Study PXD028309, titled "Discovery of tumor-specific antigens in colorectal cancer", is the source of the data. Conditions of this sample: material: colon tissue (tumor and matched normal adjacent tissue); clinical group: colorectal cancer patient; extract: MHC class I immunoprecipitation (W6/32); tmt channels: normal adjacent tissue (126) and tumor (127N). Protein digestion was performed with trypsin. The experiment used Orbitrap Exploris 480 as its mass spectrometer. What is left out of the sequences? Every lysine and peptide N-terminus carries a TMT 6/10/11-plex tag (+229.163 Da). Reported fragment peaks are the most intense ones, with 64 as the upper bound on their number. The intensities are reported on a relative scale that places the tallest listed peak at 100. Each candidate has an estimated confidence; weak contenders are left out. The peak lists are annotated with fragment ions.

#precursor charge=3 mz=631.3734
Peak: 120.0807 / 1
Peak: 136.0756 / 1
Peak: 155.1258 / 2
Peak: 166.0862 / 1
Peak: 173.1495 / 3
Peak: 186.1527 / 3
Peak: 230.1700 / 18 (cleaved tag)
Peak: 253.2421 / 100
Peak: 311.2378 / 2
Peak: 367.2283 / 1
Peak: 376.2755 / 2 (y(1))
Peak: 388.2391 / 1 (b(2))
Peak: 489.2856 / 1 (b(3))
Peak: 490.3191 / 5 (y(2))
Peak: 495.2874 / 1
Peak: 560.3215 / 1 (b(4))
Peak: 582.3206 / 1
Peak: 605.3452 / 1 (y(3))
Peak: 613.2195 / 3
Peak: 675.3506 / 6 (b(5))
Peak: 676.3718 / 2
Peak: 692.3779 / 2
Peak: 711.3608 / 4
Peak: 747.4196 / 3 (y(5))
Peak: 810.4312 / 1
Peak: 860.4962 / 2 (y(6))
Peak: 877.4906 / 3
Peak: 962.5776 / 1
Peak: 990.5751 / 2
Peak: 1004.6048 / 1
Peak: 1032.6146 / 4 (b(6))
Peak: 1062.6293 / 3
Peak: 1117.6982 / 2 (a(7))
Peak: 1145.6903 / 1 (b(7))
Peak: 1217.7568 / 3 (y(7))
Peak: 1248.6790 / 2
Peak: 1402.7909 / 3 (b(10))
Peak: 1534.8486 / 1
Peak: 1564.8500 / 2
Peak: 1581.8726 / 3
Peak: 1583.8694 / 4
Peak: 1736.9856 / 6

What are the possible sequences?
GTTADKIAADNK
Match confidence: confident, 99%
Other candidates: none

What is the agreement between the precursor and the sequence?
We calculate m/z 631.3734, so the error is 0.0 ppm.

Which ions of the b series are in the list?
b2, b3, b4, b5, b6, b7 and b10.

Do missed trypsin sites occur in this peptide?
1 altogether: after K6.

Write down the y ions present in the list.
y1, y2, y3, y5, y6 and y7.